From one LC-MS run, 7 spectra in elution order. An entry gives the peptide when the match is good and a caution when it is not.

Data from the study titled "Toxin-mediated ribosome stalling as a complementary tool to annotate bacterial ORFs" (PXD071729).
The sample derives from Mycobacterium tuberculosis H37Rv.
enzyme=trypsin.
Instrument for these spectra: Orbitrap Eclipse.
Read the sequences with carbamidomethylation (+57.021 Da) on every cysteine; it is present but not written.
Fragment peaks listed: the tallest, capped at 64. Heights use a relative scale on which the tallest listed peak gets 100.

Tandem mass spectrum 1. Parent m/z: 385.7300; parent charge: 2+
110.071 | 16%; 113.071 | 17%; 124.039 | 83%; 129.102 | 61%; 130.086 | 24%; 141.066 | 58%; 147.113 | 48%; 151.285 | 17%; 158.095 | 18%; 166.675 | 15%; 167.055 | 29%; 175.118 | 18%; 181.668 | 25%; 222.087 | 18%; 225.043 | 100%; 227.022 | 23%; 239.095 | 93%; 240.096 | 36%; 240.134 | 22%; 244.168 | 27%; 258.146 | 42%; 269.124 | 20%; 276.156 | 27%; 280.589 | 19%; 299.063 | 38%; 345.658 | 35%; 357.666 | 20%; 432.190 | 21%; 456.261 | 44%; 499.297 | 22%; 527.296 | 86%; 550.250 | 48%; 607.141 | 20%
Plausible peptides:
1. RVAEAPK (70%)
Interpreted peaks: 147.113 = y1 +K | 244.168 = y2 +P | 258.146 = y5++ +AEA | 456.261 = b4 | 527.296 = b5 +A | 129.102 = y1-H2O | 130.086 = y1-NH3 | 499.297 = a5

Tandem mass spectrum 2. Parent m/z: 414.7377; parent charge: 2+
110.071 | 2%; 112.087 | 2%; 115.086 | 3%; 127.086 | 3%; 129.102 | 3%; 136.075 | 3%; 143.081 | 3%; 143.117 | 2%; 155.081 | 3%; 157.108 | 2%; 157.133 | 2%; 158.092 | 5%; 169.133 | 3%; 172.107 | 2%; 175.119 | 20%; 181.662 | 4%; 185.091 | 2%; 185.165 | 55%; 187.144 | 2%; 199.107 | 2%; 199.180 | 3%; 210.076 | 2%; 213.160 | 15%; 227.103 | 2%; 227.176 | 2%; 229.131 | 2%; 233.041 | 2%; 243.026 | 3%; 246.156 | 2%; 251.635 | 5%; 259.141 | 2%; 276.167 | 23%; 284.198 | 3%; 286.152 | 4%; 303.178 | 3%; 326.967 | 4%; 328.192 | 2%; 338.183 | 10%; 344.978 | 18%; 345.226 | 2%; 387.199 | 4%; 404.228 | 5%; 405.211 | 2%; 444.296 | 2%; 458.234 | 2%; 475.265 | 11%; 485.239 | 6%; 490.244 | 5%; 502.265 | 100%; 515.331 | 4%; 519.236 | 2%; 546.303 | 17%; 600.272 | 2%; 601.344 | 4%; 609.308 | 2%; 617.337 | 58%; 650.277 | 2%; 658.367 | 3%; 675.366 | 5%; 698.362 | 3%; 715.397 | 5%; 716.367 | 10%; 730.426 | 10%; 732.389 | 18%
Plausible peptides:
1. INNALQR (70%)
Interpreted peaks: 175.119 = y1 +R | 303.178 = y2 +Q | 601.344 = y5 +NAL | 715.397 = y6 +N | 157.108 = y1-H2O | 158.092 = y1-NH3 | 286.152 = y2-NH3 | 698.362 = y6-NH3 | 112.087 = imm(R-NH3)

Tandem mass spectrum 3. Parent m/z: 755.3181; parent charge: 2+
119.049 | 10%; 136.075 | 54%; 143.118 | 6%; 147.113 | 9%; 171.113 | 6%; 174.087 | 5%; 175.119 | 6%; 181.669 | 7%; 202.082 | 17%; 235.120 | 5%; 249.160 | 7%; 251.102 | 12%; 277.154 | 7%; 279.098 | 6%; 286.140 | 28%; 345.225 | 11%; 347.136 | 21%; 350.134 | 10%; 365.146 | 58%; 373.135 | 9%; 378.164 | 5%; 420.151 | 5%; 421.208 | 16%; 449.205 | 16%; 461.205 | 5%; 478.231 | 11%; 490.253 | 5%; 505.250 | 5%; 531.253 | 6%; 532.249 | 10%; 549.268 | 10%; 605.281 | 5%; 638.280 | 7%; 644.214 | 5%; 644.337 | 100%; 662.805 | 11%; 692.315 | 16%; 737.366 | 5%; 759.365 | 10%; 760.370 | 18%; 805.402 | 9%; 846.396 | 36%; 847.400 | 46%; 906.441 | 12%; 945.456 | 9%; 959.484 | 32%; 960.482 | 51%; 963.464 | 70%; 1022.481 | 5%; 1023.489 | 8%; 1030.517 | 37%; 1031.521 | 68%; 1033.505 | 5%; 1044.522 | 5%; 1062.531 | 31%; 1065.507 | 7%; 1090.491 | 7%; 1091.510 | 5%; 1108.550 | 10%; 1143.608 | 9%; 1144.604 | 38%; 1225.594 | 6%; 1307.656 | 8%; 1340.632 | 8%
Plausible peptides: unknown
Part of the spectrum fits: VADYVGTLSDDVEK, 2+, precursor 755.87. Ions: 147.113 = y1 | 171.113 = b2 | 286.140 = b3 | 449.205 = b4 | 490.253 = y4 | 605.281 = y5 | 906.441 = y8 | 963.464 = y9 | 1062.531 = y10 | 1225.594 = y11

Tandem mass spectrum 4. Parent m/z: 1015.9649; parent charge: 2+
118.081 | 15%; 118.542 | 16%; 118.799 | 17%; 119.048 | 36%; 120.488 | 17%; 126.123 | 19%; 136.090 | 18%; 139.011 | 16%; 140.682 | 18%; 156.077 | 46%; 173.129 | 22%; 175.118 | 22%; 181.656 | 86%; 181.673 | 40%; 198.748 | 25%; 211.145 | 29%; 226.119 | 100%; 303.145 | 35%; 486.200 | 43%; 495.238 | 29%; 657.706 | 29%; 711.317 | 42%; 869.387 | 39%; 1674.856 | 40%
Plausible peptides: not identified

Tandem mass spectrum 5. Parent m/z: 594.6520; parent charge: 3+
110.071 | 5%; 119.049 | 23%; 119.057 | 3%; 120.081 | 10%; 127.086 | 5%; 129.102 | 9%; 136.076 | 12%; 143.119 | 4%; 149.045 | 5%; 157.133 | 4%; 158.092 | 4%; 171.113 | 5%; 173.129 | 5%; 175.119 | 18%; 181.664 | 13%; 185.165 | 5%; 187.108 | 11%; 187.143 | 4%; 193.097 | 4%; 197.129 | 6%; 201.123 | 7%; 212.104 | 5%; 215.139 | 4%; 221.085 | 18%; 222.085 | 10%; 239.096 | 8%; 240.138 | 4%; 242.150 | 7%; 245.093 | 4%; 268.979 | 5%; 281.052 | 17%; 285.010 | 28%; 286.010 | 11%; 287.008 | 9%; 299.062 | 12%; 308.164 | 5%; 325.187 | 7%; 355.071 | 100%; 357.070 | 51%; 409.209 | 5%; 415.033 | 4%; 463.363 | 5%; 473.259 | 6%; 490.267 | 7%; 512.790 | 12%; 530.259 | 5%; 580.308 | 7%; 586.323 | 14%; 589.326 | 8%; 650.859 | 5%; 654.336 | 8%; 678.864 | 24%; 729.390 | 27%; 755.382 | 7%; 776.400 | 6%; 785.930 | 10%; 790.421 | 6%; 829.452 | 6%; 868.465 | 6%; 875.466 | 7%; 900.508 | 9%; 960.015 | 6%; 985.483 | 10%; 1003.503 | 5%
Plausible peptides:
1. NPLTGQFPAAYPRPPR (90%)
Formula: C82H124N24O21; Calculated monoisotopic mass: 1780.9373 Da; Explained intensity: 22%; Source protein: Conserved protein (Rv1215c, O05316)
Interpreted peaks: 175.119 = y1 +R | 512.790 = y9++ | 586.323 = y10++ +F | 678.864 = y12++ +GQ | 729.390 = y13++ +T | 785.930 = y14++ +L | 212.104 = b2 +NP | 325.187 = b3 +L | 158.092 = y1-NH3 | 308.164 = b3-NH3 | 409.209 = b4-NH3 | 120.081 = imm(F) | 136.076 = imm(Y)

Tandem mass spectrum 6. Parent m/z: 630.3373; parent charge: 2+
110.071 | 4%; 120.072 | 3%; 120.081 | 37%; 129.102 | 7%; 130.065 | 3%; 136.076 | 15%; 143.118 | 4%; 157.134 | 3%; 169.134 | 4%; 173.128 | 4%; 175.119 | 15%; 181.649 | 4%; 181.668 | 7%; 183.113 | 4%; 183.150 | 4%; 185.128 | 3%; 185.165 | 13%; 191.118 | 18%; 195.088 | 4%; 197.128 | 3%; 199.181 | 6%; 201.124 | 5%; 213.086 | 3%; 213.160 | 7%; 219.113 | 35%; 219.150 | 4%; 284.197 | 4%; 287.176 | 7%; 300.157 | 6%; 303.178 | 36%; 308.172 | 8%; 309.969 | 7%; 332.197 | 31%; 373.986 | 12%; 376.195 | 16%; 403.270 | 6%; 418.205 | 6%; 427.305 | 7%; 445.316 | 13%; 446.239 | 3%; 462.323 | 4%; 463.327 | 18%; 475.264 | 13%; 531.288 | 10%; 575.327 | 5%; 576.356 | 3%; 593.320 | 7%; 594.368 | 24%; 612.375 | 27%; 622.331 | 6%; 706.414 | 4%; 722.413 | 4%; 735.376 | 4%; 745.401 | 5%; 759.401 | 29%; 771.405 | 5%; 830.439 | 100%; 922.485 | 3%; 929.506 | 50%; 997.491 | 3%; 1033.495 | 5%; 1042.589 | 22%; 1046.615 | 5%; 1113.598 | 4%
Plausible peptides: no peptide assigned
Part of the spectrum fits: FALVAEVLDQR, 2+, precursor 630.85. Ions: 175.119 = y1 | 219.113 = b2 | 303.178 = y2 | 332.197 = b3 | 418.205 = y3 | 531.288 = y4 | 759.401 = y6 | 830.439 = y7 | 929.506 = y8 | 1042.589 = y9

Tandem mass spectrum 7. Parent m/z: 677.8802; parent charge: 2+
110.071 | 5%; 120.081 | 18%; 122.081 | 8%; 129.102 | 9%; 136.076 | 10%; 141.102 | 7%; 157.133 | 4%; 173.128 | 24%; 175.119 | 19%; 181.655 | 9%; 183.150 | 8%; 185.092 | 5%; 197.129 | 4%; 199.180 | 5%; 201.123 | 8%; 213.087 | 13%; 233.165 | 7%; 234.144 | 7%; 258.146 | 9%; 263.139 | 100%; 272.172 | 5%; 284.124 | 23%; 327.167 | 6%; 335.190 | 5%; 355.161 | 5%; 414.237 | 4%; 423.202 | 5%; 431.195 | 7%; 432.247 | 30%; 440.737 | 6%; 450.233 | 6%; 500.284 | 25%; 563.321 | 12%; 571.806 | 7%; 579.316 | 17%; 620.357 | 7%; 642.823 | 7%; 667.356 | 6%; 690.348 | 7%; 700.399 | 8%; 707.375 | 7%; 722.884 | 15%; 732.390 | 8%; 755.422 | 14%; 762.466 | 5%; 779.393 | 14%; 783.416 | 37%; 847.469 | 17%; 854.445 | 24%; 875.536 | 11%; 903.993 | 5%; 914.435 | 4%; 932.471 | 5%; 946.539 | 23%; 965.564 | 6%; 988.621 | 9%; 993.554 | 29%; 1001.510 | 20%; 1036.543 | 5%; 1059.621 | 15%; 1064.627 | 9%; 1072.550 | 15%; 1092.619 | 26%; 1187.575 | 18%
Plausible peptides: no confident match